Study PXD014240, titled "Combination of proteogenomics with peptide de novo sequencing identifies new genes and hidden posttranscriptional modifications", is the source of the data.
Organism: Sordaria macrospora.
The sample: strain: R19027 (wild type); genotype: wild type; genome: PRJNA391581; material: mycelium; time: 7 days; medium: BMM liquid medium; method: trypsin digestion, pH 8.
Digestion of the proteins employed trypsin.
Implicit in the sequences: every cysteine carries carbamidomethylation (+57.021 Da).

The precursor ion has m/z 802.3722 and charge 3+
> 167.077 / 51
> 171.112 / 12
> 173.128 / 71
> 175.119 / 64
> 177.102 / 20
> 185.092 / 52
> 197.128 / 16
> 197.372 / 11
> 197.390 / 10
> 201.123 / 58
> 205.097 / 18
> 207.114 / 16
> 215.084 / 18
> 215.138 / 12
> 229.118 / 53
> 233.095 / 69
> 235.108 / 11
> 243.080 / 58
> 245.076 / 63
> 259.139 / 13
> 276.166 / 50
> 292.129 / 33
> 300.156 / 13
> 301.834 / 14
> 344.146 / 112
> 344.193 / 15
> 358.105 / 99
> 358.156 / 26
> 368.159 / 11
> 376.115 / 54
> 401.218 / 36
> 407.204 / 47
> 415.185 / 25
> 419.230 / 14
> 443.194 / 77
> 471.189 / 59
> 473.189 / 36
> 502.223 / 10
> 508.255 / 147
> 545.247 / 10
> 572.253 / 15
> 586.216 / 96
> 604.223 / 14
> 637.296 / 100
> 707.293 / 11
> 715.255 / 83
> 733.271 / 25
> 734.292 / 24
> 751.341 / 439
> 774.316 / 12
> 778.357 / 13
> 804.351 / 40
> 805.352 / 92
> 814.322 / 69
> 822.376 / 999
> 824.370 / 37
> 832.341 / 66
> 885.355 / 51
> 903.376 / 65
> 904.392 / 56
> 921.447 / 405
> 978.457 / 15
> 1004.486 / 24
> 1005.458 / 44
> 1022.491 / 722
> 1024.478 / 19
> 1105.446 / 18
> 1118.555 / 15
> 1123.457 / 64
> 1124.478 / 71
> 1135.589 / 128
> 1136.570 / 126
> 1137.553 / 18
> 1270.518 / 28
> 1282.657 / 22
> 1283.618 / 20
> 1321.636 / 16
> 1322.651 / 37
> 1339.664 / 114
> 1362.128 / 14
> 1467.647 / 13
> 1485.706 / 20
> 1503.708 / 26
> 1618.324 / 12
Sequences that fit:
  EMDLDEVAYGFLTVANETMTR | confident, 99%
Theoretical neutral mass: 2404.0927 Da; Precursor error: +0.9 ppm; Share of listed intensity explained: 85%; Cleavages seen: 17 of 20; Source protein: 5-oxoprolinase (SMACR_03136, A0A8S8ZXX1); Observed mass: 2404.095 Da; Stretches of unproven order: E1-D3, L4-D5
Labelled peaks: int VA at 171.112, int TV-CO at 173.128, y1 at 175.119, int GF-CO at 177.102, int LT-H2O at 197.128, int TV at 201.123, int GF at 205.097, int AY-CO at 207.114, int LT at 215.138, int DL at 229.118, a2 at 233.095, int AY at 235.108, b2-H2O at 243.080, int DE at 245.076, y2-NH3 at 259.139, y2 at 276.166, int AYG at 292.129, int EVA at 300.156, int DLD at 344.146, b3-H2O at 358.105, int YGF at 368.159, b3 at 376.115, y3 at 407.204, int GFLT at 419.230, b4-H2O at 471.189, int DLDE at 473.189, y4 at 508.255, b5-H2O at 586.216, b5 at 604.223, y5 at 637.296, b6-H2O at 715.255, b6 at 733.271, y6 at 751.341, y7-NH3 at 805.352, b7-H2O at 814.322, y7 at 822.376, b7 at 832.341, b8-H2O at 885.355, b8 at 903.376, y8 at 921.447, y9-H2O at 1004.486, y9-NH3 at 1005.458, y9 at 1022.491, b10-H2O at 1105.446, y10-NH3 at 1118.555, b10 at 1123.457, y10 at 1135.589, b11 at 1270.518, y11 at 1282.657, y12-H2O at 1321.636, y12-NH3 at 1322.651, y12 at 1339.664, y13-NH3 at 1485.706